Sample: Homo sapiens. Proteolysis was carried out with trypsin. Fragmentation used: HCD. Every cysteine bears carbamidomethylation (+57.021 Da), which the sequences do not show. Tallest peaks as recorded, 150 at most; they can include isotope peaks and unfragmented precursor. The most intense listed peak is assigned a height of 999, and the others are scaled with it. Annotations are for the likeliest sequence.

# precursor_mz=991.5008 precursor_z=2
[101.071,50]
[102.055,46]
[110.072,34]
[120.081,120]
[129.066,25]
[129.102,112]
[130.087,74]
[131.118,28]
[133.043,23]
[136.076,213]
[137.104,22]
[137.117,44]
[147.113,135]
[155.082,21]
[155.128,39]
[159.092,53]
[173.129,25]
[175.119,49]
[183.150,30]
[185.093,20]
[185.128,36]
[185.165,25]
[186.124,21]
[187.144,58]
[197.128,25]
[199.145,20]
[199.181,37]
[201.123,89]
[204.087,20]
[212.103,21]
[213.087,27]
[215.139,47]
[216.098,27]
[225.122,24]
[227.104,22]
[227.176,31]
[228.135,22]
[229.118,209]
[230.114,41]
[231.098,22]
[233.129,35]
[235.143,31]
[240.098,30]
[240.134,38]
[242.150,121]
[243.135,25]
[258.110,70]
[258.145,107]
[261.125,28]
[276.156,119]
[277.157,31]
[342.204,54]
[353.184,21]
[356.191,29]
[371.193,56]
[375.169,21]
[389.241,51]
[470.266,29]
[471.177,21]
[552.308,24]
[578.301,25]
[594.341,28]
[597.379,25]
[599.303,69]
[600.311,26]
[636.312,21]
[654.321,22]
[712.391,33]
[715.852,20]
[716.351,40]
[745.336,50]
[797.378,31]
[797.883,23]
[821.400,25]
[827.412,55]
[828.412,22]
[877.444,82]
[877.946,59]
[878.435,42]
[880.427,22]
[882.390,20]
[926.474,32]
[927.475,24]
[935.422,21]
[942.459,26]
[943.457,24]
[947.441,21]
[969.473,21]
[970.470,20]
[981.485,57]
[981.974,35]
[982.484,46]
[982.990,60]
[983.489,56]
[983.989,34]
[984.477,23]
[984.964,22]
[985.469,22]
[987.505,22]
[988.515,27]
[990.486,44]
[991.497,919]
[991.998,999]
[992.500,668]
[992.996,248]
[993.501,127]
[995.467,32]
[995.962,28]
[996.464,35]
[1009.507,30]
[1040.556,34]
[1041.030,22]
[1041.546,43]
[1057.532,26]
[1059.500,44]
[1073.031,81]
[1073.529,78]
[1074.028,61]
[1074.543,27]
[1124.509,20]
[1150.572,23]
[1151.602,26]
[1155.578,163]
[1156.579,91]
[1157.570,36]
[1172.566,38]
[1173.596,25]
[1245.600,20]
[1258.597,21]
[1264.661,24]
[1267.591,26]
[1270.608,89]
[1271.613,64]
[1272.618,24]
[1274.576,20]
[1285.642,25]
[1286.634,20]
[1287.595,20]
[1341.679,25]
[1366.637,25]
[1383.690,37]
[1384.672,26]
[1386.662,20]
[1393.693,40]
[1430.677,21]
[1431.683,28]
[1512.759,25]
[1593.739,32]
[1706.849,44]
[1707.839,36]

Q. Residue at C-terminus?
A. Lysine, i.e. K.

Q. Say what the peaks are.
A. 147.113 [y1 +K] | 276.156 [y2 +E] | 389.241 [y3 +I] | 552.308 [y4 +Y] | 1040.556 [y8] | 1155.578 [y9 +D] | 578.301 [y9^2] | 1270.608 [y10 +N(+0.98)] | 1383.690 [y11 +L] | 1512.759 [y12 +E] | 877.444 [y14^2 +LQ] | 229.118 [b2 +VE] | 342.204 [b3 +L] | 470.266 [b4 +Q] | 599.303 [b5 +E] | 712.391 [b6 +L] | 827.412 [b7 +N(+0.98)] | 942.459 [b8 +D] | 1245.600 [b10 +RF] | 1430.677 [b12 +AN] | 715.852 [b12^2] | 1593.739 [b13 +Y] | 797.378 [b13^2] | 1706.849 [b14 +I] | 129.102 [y1-H2O] | 130.087 [y1-NH3] | 258.145 [y2-H2O] | 201.123 [a2] | 991.497 [p^2] | 215.139 [internal EL-CO] | 225.122 [internal EL-H2O] | 230.114 [internal QE-CO] | 240.098 [internal QE-H2O] | 242.150 [internal LQ] | 243.135 [internal EL] | 258.110 [internal QE] | 277.157 [internal YI] | 353.184 [internal ELQ-H2O] | 371.193 [internal ELQ] | 101.071 [imm(Q)] | 102.055 [imm(E)] | 120.081 [imm(F)] | 136.076 [imm(Y)] | 600.311 [b5+i] | 797.883 [b13^2+i] | 828.412 [b7+i] | 877.946 [y14^2+i] | 943.457 [b8+i] | 991.998 [p^2+i] | 992.500 [p^2+2i] | 992.996 [p^2+3i] | 1156.579 [y9+i] | 1271.613 [y10+i] | 1272.618 [y10+2i] | 1431.683 [b12+i] | 1707.839 [b14+i]

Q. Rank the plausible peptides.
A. VELQELN(+0.98)DRFANYIEK (99%)